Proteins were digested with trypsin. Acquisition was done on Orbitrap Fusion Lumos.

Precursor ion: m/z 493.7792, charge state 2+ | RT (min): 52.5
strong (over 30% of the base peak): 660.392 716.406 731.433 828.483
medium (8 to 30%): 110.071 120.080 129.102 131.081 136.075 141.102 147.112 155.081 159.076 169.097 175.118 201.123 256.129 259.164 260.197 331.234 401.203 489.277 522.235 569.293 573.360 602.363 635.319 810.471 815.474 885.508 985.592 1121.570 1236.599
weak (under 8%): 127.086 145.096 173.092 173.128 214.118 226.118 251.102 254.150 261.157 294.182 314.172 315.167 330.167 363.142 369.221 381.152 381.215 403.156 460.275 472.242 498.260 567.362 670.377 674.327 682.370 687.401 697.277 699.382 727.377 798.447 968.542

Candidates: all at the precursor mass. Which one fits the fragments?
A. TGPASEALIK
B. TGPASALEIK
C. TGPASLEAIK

Choice C, TGPASLEAIK.

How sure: 99%
Peak labels:
y1 147.112
y2 260.197
y3 331.234
y4 460.275
y5 573.360
y6 660.392
y7 731.433
y8 828.483
y9 885.508
b2 159.076
b3 256.129
y1-H2O 129.102
y8-H2O 810.471
a2 131.081
internal GP-CO 127.086
internal PA-CO 141.102
internal GP 155.081
internal PA 169.097
internal SL-CO 173.128
internal SL 201.123
internal GPA 226.118
internal LEA 314.172
internal SLE 330.167
internal ASLE 401.203
internal PASLE 498.260
internal PASLEA 569.293
Apparently also in the isolation window: ATVNLSNIR, charge 2, m/z 494.28; its peaks: b2 173.092, y1 175.118, y4 489.277, y5 602.363, y6 716.406, y7 815.474